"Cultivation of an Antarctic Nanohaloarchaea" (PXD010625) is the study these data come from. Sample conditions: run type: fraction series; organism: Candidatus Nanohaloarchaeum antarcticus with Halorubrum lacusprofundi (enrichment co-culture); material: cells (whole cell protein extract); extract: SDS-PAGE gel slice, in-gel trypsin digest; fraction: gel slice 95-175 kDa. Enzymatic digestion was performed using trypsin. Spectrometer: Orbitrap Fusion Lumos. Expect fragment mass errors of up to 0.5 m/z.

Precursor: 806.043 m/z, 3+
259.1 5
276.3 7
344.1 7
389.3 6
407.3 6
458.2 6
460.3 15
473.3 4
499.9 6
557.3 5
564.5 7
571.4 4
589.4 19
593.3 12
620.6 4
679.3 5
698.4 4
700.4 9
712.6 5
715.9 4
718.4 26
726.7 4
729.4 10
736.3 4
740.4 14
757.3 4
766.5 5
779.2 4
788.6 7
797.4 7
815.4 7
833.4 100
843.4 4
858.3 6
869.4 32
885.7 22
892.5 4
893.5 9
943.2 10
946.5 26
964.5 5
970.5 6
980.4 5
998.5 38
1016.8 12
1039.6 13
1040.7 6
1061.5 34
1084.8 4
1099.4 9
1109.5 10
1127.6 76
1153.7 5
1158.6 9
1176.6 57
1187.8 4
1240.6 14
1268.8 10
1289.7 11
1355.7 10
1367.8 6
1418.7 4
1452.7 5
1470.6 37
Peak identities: y7 (833.4); b10 (1127.6); y10 (1176.6); b9 (998.5); b13 (1470.6); y9 (1061.5); b8 (869.4); y6 (718.4); y8 (946.5); y5 (589.4); y4 (460.3); b7 (740.4); b11 (1240.6); b6 (593.3); y11 (1289.7); b12 (1355.7); b10-H2O (1109.5); y6-H2O (700.4); y10-H2O (1158.6); b10++ (564.5); y2 (276.3); y7-H2O (815.4); b9++ (499.9); b4 (407.3); b9-H2O (980.4); b13-H2O (1452.7); y12 (1418.7); y5-H2O (571.4)
Leading candidate: GLVHGEFEEELDDIDEEAITR - very high
Calculated monoisotopic mass: 2415.1078 Da
Explained intensity: 72%
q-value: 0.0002
Neutral mass: 2415.107 Da